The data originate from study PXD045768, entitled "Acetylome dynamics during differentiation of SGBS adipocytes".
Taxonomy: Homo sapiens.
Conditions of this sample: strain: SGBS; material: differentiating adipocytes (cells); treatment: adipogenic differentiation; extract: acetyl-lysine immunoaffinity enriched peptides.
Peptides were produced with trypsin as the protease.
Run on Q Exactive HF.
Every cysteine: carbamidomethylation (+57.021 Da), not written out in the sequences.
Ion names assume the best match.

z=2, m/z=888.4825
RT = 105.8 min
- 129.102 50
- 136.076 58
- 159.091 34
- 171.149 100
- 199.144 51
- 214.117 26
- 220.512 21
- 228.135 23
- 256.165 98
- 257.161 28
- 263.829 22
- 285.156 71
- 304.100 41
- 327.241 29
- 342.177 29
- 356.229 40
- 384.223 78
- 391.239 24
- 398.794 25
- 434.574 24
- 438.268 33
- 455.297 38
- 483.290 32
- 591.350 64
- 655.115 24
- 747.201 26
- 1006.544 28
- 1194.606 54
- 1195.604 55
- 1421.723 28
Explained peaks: 391.239 (y3+) | 591.350 (y5+) | 1006.544 (y9+) | 1194.606 (y11+) | 1421.723 (y14+) | 199.144 (b2+) | 256.165 (b3+) | 483.290 (b6+) | 129.102 (y1-H2O+) | 171.149 (a2+) | 455.297 (a6+) | 214.117 (internal GVG) | 228.135 (internal VGA) | 285.156 (internal GVGA) | 1195.604 (y11+ iso1)
First choice: VVGVGAVGMACAISILMK
Estimated probability: 0.90
Molecular formula: C77H138N20O21S3
Precursor error: -0.2 ppm
Matched intensity: 59%
Protein's organism: Homo sapiens
Residues whose order the peaks leave open: G5-A6, G8-M9, A10-I13, S14-I15, L16-K18